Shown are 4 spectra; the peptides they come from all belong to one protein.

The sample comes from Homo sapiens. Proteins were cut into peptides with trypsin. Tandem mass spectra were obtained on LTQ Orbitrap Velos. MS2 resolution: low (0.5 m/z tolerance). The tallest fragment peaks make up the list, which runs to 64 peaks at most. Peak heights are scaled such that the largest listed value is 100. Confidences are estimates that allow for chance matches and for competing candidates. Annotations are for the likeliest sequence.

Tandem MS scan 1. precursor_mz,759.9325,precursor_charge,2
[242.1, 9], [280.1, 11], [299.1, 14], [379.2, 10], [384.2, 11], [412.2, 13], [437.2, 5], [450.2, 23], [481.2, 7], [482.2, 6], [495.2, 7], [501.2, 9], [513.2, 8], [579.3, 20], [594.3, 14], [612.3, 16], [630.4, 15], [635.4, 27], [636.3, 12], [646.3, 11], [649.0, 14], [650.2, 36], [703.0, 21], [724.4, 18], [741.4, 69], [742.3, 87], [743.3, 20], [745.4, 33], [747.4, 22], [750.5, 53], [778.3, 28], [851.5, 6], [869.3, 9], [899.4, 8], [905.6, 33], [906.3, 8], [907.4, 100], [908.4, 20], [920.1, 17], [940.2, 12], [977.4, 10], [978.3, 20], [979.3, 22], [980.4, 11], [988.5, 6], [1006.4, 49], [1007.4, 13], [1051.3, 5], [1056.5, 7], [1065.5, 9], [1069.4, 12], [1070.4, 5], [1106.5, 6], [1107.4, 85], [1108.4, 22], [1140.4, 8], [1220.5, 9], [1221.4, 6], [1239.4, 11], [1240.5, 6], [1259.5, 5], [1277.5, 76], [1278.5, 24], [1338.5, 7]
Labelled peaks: 907.4 = y8, 1107.4 = y10, 1277.5 = y12, 741.4 = b7, 750.5 = prec-H2O^2, 1006.4 = y9, 650.2 = y6, 778.3 = y7, 1278.5 = y12+i, 450.2 = y4, 1108.4 = y10+i, 579.3 = y5, 908.4 = y8+i, 612.3 = b6, 630.4 = y12-H2O^2, 594.3 = b6-H2O, 299.1 = b3, 1007.4 = y9+i, 412.2 = b4, 1069.4 = b10, 384.2 = a4, 1239.4 = b12, 280.1 = y2, 379.2 = y3, 242.1 = b2, 869.3 = b8, 1220.5 = y11, 513.2 = b5, 1140.4 = b11, 495.2 = b5-H2O, 1338.5 = b13, 988.5 = y9-H2O, 1240.5 = b12+i, 851.5 = b8-H2O, 1051.3 = b10-H2O, 1259.5 = y12-H2O, 1070.4 = b10+i
Proposed sequence: IQGLTVEQAEAVVR(+6)
Estimated confidence: 99%

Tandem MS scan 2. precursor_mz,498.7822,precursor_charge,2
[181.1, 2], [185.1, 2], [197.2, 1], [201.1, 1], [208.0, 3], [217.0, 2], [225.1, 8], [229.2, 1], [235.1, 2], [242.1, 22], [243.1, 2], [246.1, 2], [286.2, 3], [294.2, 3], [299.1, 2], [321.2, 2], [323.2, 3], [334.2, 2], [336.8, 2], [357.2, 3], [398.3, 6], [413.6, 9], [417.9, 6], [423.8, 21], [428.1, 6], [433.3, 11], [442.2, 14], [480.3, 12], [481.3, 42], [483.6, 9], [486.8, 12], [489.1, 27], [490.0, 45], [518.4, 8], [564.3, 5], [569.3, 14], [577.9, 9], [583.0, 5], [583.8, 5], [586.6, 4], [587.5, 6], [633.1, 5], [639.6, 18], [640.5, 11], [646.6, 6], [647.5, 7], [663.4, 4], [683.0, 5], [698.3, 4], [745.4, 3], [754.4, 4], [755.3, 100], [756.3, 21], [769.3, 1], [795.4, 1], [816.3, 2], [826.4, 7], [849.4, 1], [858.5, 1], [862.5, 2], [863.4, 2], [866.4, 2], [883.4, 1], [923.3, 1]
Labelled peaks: 755.3 = y6, 490.0 = prec-H2O^2, 242.1 = b2, 756.3 = y6+i, 442.2 = y7^2, 569.3 = y4, 433.3 = y7-H2O^2, 225.1 = b2-NH3, 428.1 = b4, 698.3 = y5, 294.2 = y2
Proposed sequence: LQGEFQLR(+6)
Estimated confidence: 99%

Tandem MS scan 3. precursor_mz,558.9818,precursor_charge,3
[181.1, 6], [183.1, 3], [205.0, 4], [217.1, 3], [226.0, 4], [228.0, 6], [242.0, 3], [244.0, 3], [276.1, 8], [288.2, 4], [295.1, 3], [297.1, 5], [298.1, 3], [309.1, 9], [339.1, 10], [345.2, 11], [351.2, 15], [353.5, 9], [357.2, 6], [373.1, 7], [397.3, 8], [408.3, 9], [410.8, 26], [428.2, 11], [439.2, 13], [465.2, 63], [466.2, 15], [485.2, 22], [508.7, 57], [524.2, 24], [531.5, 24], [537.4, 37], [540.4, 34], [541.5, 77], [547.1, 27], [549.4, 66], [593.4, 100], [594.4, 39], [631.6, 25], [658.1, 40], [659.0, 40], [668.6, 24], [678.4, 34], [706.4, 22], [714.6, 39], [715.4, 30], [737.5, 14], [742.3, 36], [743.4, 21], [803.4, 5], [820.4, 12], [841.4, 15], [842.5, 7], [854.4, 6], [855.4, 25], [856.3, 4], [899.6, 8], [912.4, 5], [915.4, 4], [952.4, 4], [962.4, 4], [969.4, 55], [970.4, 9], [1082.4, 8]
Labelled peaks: 593.4 = y5, 541.5 = b10^2, 465.2 = y4, 969.4 = b9, 594.4 = y5+i, 742.3 = b7, 410.8 = y7^2, 855.4 = b8, 706.4 = y6, 485.2 = b9^2, 743.4 = b7+i, 466.2 = y4+i, 820.4 = y7, 428.2 = b8^2, 309.1 = y2, 970.4 = b9+i, 408.3 = y3, 397.3 = b4, 1082.4 = b10, 181.1 = y1, 803.4 = y7-NH3, 297.1 = y5^2, 856.3 = b8+i, 952.4 = b9-NH3, 298.1 = b3
Proposed sequence: SPLVMDVLNIQGVQR(+6)
Estimated confidence: 99%

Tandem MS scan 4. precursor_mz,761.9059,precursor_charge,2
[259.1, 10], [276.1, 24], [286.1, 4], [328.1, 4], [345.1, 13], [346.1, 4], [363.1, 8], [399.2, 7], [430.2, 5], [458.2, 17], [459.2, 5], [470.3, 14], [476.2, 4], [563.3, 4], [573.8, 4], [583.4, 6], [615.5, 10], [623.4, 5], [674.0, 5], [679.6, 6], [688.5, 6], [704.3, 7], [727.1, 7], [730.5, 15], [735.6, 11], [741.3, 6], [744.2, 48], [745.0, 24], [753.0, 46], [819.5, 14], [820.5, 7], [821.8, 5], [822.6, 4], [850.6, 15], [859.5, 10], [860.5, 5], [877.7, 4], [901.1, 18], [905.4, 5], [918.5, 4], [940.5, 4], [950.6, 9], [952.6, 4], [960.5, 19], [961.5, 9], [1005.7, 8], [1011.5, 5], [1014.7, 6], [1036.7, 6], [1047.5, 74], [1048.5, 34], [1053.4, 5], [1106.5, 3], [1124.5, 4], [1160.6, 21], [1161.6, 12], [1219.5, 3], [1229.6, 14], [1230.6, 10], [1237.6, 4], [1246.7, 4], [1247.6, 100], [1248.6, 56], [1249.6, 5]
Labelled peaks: 1247.6 = y11, 1047.5 = y9, 1248.6 = y11+i, 753.0 = prec-H2O^2, 1048.5 = y9+i, 276.1 = b2, 1160.6 = y10, 960.5 = y8, 458.2 = b4-H2O, 730.5 = y6, 470.3 = y4, 1229.6 = y11-H2O, 345.1 = b3-H2O, 1161.6 = y10+i, 859.5 = y7, 615.5 = y11-H2O^2, 259.1 = b2-NH3, 961.5 = y8+i, 363.1 = b3, 399.2 = y3, 583.4 = y5, 1053.4 = b9, 430.2 = y7^2, 860.5 = y7+i, 286.1 = y2, 1237.6 = b11, 1124.5 = b10, 476.2 = b4, 563.3 = b5, 940.5 = b8, 1106.5 = b10-H2O
Proposed sequence: FQSISTEFLALMK(+8)
Estimated confidence: 99%

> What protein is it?
Cytoplasmic dynein 1 heavy chain 1 (DYNC1H1, Q14204).